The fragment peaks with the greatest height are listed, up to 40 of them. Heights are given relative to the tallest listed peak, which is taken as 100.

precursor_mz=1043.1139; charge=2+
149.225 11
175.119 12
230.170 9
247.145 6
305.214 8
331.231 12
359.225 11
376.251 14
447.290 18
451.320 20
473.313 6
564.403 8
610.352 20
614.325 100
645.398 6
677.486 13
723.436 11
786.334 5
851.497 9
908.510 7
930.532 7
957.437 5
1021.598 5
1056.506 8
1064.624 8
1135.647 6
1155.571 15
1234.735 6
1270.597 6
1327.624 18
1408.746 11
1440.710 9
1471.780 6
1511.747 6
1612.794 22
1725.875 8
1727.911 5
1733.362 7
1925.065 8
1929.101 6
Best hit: [TMTpro]-AAYLQGLNSADLLK[TMTpro]
Chance of being right: 99%
Calculated monoisotopic mass: 2084.2127 Da | Bonds covered: 11 of 13 | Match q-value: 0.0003 | Source protein: Myosin-2 (Myh2, G3UW82) | Protein's organism: Mus musculus | Observed mass: 2084.213 Da | Order not fixed by the main ion series: S9-D11
Assigned peaks:
mz,ion
305.214,intact tag
376.251,b(1)
447.290,b(2)
451.320,y(1)
564.403,y(2)
610.352,b(3)
677.486,y(3)
723.436,b(4)
851.497,b(5)
908.510,b(6)
1021.598,b(7)
1064.624,y(7)
1135.647,b(8)
1234.735,y(9)
1408.746,b(11)

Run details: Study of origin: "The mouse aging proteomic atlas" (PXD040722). The sample was prepared from Mus musculus. Experimental condition: strain: C57BL/6J; genotype: wild type; mixed in run: ages 6, 15, 24 and 30 months. The proteins were cleaved with trypsin. Instrument: Orbitrap Fusion Lumos.